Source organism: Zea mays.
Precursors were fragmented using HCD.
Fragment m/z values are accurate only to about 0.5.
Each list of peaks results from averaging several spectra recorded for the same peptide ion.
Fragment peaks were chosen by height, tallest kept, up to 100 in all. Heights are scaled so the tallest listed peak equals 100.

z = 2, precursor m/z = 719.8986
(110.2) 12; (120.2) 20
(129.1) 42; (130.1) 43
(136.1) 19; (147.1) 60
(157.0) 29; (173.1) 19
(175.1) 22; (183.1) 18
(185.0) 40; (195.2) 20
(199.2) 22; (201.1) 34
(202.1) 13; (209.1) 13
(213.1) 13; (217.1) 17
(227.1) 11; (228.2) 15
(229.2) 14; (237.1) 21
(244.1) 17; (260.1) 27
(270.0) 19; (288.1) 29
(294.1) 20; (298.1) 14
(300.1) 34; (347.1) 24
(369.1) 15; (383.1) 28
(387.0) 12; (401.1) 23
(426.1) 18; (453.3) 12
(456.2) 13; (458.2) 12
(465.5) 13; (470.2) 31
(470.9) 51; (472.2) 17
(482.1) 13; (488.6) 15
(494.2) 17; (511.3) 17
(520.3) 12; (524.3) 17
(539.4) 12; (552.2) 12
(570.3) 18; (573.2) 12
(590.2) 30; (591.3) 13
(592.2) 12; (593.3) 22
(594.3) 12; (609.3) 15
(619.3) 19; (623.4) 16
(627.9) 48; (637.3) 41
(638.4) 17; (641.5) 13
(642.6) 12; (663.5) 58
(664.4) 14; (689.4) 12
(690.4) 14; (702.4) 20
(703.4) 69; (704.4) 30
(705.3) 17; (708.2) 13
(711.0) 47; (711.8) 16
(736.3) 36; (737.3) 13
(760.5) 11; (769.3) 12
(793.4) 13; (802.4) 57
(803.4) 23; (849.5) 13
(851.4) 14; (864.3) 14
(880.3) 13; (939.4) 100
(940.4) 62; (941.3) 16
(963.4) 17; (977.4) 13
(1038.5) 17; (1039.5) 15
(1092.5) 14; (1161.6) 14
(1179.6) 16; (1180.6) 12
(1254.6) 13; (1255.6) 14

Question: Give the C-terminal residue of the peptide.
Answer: That is lysine (K).

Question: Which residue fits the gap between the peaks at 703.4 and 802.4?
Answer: Gap 99.0: valine (V), residue mass 99.1.

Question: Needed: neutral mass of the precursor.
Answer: Evaluating 2 × (m/z − 1.00728) gives 1437.783 Da.

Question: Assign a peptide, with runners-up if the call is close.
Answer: IADTVHVLNESIK
Est. probability: 0.99

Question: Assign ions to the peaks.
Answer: y1 = 147.1, a2 = 157.0, b2 = 185.0, y2 = 260.1, b3 = 300.1, y3 = 347.1, b4-H2O = 383.1, b4 = 401.1, y4-H2O = 458.2, y8^2 = 470.2, a5 = 472.2, b5-H2O = 482.1, y10^2 = 570.3, y5-NH3 = 573.2, y5 = 590.2, y5 13C = 591.3, y11^2 = 627.9, b6 = 637.3, b6 13C = 638.4, y12^2 = 663.5, y6 = 703.4, y6 13C = 704.4, p-H2O^2 = 711.0, b7 = 736.3, b7 13C = 737.3, y7 = 802.4, y7 13C = 803.4, y8 = 939.4, y8 13C = 940.4, b9 = 963.4, y9 = 1038.5, b10 = 1092.5, b11-H2O = 1161.6, b11 = 1179.6, b11 13C = 1180.6, y11 = 1254.6

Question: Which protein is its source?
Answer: Adenylosuccinate synthetase, chloroplastic (PURA, O24578), residues 260 to 272.

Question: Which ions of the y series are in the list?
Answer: y1, y2, y3, y5, y6, y7, y8, y9, y10, y11 and y12.

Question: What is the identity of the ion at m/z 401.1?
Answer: The ion b4 gives the peak at m/z 401.1; it corresponds to the first 4 residues (IADT), charge 1+.

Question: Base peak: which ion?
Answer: Peak at m/z 939.4, assigned y8: the last 8 residues (HVLNESIK), charge 1+.